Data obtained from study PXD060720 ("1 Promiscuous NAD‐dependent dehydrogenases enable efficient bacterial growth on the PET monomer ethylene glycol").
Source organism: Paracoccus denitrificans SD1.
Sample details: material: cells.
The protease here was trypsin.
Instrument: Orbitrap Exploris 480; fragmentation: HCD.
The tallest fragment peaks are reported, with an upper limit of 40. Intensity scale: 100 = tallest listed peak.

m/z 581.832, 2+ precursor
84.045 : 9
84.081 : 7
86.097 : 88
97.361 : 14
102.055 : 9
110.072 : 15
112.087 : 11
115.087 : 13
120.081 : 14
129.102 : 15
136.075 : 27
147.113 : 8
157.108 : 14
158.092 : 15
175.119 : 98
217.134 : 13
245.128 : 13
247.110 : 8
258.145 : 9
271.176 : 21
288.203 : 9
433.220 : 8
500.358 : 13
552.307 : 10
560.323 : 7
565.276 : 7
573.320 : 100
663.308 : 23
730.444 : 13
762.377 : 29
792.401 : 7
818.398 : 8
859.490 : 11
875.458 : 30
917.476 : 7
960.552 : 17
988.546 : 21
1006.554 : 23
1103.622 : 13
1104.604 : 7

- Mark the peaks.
  175.119 -> y1 +R, 288.203 -> y2 +L, 500.358 -> y4 +VI, 730.444 -> y6 +TE, 859.490 -> y7 +E, 1006.554 -> y8 +F, 433.220 -> b3 +RFE, 663.308 -> b5 +TE, 762.377 -> b6 +V, 875.458 -> b7 +I, 988.546 -> b8 +L, 157.108 -> y1-H2O, 158.092 -> y1-NH3, 271.176 -> y2-NH3, 960.552 -> a8, 573.320 -> precursor-NH3^2, 84.045 -> imm. E-H2O, 86.097 -> imm. L/I, 102.055 -> imm. E, 112.087 -> imm. R-NH3, 120.081 -> imm. F

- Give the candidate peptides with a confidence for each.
  RFETEVILR (prob. 0.99)